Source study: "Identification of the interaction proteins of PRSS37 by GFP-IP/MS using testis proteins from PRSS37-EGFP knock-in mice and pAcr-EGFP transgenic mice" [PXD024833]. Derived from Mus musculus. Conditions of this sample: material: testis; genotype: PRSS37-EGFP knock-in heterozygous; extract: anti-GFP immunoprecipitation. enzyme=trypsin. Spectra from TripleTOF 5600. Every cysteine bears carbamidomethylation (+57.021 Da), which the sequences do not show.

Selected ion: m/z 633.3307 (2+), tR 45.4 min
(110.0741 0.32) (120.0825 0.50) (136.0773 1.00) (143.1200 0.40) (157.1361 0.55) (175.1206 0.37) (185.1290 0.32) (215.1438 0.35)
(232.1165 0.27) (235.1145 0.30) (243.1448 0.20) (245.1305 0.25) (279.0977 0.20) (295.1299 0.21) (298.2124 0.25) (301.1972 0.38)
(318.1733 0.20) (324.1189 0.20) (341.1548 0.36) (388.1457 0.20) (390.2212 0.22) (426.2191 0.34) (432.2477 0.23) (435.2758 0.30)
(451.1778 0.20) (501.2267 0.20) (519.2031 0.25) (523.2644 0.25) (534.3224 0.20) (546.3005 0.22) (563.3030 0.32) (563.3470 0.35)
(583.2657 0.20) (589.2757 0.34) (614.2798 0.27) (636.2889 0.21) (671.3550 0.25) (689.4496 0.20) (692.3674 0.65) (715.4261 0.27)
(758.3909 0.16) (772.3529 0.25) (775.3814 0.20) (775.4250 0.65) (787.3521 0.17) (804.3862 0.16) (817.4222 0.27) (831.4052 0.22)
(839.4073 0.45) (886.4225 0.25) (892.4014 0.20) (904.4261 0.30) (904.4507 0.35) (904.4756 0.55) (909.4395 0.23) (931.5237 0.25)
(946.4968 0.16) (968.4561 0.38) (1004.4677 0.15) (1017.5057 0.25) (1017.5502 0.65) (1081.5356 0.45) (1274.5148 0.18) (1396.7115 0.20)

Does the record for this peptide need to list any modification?
Yes: oxidation on M5.

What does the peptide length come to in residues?
10 residues long.

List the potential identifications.
* AILEM(+15.99)EQFIR, probability 0.99

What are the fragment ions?
120.0825: imm. F
157.1361: a2+
175.1206: y1+
185.1290: b2+
298.2124: b3+
435.2758: y3+
546.3005: y4-NH3+
692.3674: y5+
831.4052: b7+
839.4073: y6+
904.4507: y7-CH4SO+
968.4561: y7+
1081.5356: y8+